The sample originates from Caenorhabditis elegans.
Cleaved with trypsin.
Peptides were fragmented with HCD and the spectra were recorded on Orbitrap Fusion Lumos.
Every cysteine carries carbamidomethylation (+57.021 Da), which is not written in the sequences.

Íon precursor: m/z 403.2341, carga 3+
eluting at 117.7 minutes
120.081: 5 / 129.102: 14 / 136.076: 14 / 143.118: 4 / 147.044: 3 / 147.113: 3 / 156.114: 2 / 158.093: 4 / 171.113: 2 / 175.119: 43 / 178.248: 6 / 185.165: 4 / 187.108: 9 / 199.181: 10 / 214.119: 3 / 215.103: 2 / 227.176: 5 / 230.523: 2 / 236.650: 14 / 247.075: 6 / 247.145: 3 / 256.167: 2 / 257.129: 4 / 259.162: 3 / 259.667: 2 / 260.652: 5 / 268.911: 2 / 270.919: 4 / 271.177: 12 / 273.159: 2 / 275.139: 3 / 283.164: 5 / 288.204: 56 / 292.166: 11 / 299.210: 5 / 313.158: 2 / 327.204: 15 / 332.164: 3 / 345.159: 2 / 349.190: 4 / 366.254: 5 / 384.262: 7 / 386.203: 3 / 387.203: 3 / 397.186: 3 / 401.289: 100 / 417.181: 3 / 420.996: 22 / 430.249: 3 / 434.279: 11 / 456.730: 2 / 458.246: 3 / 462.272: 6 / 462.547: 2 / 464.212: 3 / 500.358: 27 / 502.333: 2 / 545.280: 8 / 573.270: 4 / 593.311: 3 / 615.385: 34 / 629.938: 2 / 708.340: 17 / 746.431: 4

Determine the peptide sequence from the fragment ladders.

Since the precursor at m/z 403.2341 has charge 3+, its neutral mass is 1206.680 Da.

The y ladder begins at 19.018 (water plus a proton) and is read from the C-terminus:
y1 175.119: +156.101 = R
y2 288.204: +113.085 = L/I
y3 401.289: +113.085 = L/I
y4 500.358: +99.069 = V
y5 615.385: +115.027 = D
y6 746.431: +131.046 = M
MH+ - last y ion: 461.26 = residues left unassigned

b series from the N-terminal end, starting value H+ (1.007):
b2 292.166: +291.159 = a gap that fits K + Y (order open)
b3 349.190: +57.024 = G
b4 462.272: +113.082 = L/I
b5 593.311: +131.039 = M
b6 708.340: +115.029 = D

Combined: <291.159>GLMDVLLR. These steps give only the mass of each gap. Mass does not tell L from I, so L stands for either.

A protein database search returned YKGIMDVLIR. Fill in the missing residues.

The gap of 291.159 is YK, calculated 291.158.
Whole peptide: calculated 1206.679 Da, measured 1206.680.

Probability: 0.98
Peak annotations: 136.076 -> imm. Y, 143.118 -> int(GI-CO), 158.093 -> y1-NH3, 171.113 -> int(GI), 175.119 -> y1, 187.108 -> int(DV-CO), 199.181 -> int(LI-CO), 215.103 -> int(DV), 227.176 -> int(LI), 247.075 -> int(MD), 271.177 -> y2-NH3, 275.139 -> b2-NH3, 288.204 -> y2, 292.166 -> b2, 299.210 -> int(KGI), 332.164 -> b3-NH3, 349.190 -> b3, 384.262 -> y3-NH3, 401.289 -> y3, 417.181 -> int(GIMD), 430.249 -> int(KGIM), 434.279 -> a4, 462.272 -> b4, 500.358 -> y4, 593.311 -> b5, 615.385 -> y5, 708.340 -> b6, 746.431 -> y6